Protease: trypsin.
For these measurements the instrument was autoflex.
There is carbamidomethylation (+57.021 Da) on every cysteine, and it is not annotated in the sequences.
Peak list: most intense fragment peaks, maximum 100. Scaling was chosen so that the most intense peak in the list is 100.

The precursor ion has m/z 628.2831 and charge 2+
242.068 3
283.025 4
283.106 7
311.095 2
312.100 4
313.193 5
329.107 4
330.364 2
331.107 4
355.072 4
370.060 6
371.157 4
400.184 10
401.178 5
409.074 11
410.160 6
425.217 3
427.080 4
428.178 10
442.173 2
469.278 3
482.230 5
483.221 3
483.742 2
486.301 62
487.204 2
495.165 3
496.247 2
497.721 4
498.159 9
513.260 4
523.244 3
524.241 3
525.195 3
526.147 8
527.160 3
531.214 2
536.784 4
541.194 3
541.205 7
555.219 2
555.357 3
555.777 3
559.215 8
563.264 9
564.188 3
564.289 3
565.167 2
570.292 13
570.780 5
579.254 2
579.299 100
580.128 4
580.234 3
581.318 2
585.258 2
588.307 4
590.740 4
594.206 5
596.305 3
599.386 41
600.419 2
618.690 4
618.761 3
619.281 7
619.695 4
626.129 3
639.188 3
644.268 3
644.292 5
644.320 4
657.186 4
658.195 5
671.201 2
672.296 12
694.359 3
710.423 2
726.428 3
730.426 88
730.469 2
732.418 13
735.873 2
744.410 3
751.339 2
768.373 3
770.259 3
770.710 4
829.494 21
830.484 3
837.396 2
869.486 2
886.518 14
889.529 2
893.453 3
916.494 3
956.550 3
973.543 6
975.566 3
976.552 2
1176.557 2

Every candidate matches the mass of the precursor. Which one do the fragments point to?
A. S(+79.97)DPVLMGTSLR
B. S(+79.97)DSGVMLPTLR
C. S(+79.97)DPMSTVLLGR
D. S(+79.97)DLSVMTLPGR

The answer is B. Match counts for b and y ions: 1 for A, 10 for B, 1 for C and 1 for D.

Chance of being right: 98%
Fragment matches:
486.30 y4
599.39 y5
730.43 y6
829.49 y7
886.52 y8
973.54 y9
370.06 b3
427.08 b4
526.15 b5
657.19 b6
469.28 y4-NH3
869.49 y8-NH3
329.11 b4-H3PO4
409.07 b4-H2O
428.18 b5-H3PO4
559.22 b6-H3PO4
639.19 b6-H2O
672.30 b7-H3PO4
498.16 a5
579.30 precursor-H3PO4(2+)
619.28 precursor-H2O(2+)